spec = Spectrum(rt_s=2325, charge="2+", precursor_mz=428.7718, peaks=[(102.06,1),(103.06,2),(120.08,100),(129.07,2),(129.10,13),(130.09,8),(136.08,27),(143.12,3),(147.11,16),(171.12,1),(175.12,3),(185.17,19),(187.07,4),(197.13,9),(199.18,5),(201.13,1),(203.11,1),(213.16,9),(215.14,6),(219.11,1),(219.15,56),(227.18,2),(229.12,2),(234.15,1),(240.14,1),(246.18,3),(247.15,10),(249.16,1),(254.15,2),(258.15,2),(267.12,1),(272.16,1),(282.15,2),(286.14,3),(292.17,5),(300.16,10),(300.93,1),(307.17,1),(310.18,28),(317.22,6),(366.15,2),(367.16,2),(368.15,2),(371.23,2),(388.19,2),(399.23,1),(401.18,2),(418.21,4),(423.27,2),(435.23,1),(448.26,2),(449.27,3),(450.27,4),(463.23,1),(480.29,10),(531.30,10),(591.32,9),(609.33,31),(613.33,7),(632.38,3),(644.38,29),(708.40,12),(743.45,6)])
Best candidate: IVIINER, 0.99
Modified residues: none | Formula: C38H69N11O11 | Calculated monoisotopic mass: 855.5178 Da | Bonds covered: 5 of 6 | Source protein: Transcription-repair-coupling factor (mfd, A0AAW9JMN0) | Order taken from the database: N5-E6
Peaks accounted for:
mz,ion
175.12,y1
418.21,y3
531.30,y4
644.38,y5
743.45,y6
213.16,b2
401.18,y3-NH3
185.17,a2
102.06,imm E
Likely also present: FVEGLYK (2+), giving y1 147.11, b2 247.15, y2 310.18, y3 423.27, y4 480.29, y5 609.33, y6 708.40

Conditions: The sample: material: bacterial cells; medium: meat simulation medium; time: exponential growth phase. Proteins were subjected to digestion with trypsin. Mass spectrometer: Q Exactive HF-X. Fragmentation method: HCD.